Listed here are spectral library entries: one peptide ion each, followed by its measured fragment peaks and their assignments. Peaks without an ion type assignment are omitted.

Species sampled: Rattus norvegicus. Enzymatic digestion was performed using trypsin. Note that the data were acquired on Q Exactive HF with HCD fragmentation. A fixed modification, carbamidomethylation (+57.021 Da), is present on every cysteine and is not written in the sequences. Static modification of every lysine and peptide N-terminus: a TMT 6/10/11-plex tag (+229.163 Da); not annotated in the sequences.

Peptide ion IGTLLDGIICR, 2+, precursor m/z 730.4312
112.087 14 Imm-R-NH3
158.093 17 y1-NH3
175.119 100 y1
230.171 52 intact tag
315.260 18 a1
318.122 13 y2-NH3
343.255 30 b1
400.278 7 b2
431.210 8 y3-NH3
473.332 13 a3
501.324 9 b3
614.407 10 b4
618.341 89 y5
721.425 8 prec-H2O^2
721.918 8 prec-NH3^2
727.496 7 b5
842.520 50 b6
899.538 13 b7
1012.625 15 b8
1117.609 29 y10
Posterior probability: 0.99